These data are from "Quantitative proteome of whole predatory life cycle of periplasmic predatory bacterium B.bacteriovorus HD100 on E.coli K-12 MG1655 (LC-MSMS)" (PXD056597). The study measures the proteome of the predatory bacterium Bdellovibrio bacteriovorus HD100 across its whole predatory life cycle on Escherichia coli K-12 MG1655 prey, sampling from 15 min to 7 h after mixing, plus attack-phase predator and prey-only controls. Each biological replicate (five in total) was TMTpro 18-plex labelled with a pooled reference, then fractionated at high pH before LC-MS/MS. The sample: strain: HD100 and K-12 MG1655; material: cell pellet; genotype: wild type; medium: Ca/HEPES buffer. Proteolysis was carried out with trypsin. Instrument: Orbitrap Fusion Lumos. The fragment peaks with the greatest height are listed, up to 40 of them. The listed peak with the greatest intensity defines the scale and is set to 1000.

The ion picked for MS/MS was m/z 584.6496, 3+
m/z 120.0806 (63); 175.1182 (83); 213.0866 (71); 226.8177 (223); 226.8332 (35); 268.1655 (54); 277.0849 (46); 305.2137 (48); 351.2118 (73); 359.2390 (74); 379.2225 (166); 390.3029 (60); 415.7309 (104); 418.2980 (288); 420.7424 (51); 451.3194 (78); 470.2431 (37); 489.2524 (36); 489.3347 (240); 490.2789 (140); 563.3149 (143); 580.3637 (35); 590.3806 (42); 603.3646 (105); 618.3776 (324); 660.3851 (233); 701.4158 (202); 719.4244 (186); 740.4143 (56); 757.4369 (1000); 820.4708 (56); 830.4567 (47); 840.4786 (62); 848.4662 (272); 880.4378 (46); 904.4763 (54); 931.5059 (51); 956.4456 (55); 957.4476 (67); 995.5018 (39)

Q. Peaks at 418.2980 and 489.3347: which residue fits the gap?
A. It works out to 71.0367, which fits alanine (A) (residue mass 71.0371).

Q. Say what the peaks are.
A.
757.44 y7
618.38 b3
418.30 b1
848.47 b5
489.33 b2
660.39 y6
701.42 b4-18
719.42 b4
379.22 y7^2
563.31 prec-64^3
490.28 y4
603.36 y5
175.12 y1
359.24 y3
840.48 y8-64
390.30 a1
820.47 a5
740.41 y7-17
904.48 y8
268.17 internal PGL
931.51 b6-64
305.21 whole tag
830.46 b5-18
277.08 internal EM[Oxidation]
590.38 a3
995.50 b6
470.24 internal PGLMA

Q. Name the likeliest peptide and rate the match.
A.
* [TMTpro]-IAETEM[Oxidation]PGLMALR, 0.99

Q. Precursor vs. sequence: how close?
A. m/z calculated: 584.6500. Resulting error: -0.7 ppm.

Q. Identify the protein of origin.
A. Adenosylhomocysteinase (ahcY, Q6MNC0), residues 50 to 62.